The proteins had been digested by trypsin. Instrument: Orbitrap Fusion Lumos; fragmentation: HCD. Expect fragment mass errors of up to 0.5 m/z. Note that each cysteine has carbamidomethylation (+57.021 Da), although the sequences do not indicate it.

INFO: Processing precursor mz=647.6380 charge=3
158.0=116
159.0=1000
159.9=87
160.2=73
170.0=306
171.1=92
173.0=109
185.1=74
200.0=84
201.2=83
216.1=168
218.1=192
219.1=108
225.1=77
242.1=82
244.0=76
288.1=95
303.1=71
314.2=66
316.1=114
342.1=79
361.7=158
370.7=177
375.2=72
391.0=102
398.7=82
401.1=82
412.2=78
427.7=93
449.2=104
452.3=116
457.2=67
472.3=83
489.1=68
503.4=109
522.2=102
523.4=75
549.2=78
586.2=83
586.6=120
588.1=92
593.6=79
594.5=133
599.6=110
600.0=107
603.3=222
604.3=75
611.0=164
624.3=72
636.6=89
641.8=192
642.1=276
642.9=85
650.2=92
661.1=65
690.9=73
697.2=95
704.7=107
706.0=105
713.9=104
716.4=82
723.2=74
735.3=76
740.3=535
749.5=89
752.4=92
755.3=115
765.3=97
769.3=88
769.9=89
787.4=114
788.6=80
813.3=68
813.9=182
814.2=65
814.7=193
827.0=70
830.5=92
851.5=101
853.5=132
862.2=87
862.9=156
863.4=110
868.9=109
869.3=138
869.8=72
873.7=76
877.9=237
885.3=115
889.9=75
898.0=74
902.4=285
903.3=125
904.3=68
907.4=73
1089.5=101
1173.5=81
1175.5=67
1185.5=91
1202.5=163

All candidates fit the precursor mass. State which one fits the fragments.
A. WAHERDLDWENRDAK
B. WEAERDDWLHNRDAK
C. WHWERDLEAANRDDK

WEAERDDWLHNRDAK, labeled B. Ion types: b and y; matched: 6 for A, 14 for B and 4 for C.

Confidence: very high, 99%
Fragment ions: [(159.0, "imm(W)"), (218.1, "y_2"), (288.1, "a_2"), (316.1, "b_2"), (489.1, "y_4"), (603.3, "y_5"), (604.3, "y_5+i"), (641.8, "p-H2O³⁺"), (740.3, "y_6"), (787.4, "b_6"), (813.3, "y_13²⁺"), (853.5, "y_7 or b_13-H2O²⁺"), (877.9, "y_14²⁺"), (898.0, "b_14²⁺"), (902.4, "b_7"), (903.3, "b_7+i")]